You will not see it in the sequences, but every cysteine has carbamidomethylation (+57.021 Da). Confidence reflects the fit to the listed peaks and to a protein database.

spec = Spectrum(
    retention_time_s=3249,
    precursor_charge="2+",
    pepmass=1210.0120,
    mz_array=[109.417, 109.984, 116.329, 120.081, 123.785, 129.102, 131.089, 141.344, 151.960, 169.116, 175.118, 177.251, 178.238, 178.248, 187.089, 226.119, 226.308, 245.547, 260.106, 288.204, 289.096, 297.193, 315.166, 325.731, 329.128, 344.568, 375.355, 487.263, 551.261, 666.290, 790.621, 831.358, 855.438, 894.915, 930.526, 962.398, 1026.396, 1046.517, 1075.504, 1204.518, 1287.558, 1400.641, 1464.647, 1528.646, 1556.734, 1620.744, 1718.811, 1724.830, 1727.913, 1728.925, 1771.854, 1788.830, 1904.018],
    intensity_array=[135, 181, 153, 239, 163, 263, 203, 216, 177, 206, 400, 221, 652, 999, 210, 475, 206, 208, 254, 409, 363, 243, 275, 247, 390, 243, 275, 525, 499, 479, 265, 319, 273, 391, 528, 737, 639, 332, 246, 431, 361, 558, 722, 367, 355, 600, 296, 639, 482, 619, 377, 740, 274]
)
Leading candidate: MAGCFPAGVLM(ox)EIMNDDGTM(ox)AR [0.90]
Formula: C98H159N27O34S5 | Calculated mass: 2418.0146 Da | Bonds covered: 6 of 21 | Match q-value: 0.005 | Residues the ladder does not order: M1-G3, C4-V9, L10-I13, M14-D16, G18-A21
Peak identities:
120.081: immonium F
175.118: y1
260.106: b3
487.263: y5-CH4SO
551.261: y5
666.290: y6
831.358: y8-CH4SO
962.398: y9-CH4SO
1026.396: y9
1464.647: y13-CH4SO
1528.646: y13
1620.744: y15-CH4SO
1788.830: y17-CH4SO

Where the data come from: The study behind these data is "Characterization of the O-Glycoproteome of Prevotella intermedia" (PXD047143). The sample under study is from Prevotella intermedia ATCC 25611 = DSM 20706. Conditions of this sample: strain: ATCC 25611. The proteins were cleaved with trypsin. Instrument and fragmentation method: Orbitrap Fusion Lumos, HCD.